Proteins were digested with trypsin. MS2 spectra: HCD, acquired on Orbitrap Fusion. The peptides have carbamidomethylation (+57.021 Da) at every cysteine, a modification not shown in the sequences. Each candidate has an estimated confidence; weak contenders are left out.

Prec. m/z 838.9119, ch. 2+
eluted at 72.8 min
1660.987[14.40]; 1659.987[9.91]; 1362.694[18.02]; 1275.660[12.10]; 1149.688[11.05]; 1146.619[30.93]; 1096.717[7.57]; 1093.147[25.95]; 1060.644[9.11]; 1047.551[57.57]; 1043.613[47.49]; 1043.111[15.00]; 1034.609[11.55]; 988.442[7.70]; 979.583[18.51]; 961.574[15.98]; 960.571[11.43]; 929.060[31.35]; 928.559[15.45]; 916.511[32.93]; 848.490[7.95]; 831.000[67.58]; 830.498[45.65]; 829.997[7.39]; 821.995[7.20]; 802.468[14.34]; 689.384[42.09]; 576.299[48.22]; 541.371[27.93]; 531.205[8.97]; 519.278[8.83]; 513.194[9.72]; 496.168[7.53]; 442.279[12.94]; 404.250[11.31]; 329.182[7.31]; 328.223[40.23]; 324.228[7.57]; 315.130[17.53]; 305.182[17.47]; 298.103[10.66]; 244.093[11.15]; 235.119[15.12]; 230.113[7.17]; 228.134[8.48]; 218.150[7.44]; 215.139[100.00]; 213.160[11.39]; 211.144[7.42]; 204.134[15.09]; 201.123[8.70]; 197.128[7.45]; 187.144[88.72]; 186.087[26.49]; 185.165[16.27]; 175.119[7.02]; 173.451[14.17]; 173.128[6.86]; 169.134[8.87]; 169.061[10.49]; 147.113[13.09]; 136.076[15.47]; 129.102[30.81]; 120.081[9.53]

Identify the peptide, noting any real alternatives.
ANESEVMNIIGDVTGK
ID confidence: 99%
Other possibilities: n/a

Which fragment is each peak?
y1-H2O	129.102
y1	147.113
b2-NH3	169.061
b2	186.087
y2	204.134
b3-NH3	298.103
y3	305.182
b3	315.130
y4	404.250
b5-H2O	513.194
y5	519.278
b5	531.205
y6	576.299
y7	689.384
y8	802.468
y9	916.511
b9	988.442
y10	1047.551
y11	1146.619
y12	1275.660
y13	1362.694

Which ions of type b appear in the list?
b2, b3, b5 and b9.

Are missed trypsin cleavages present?
There are none.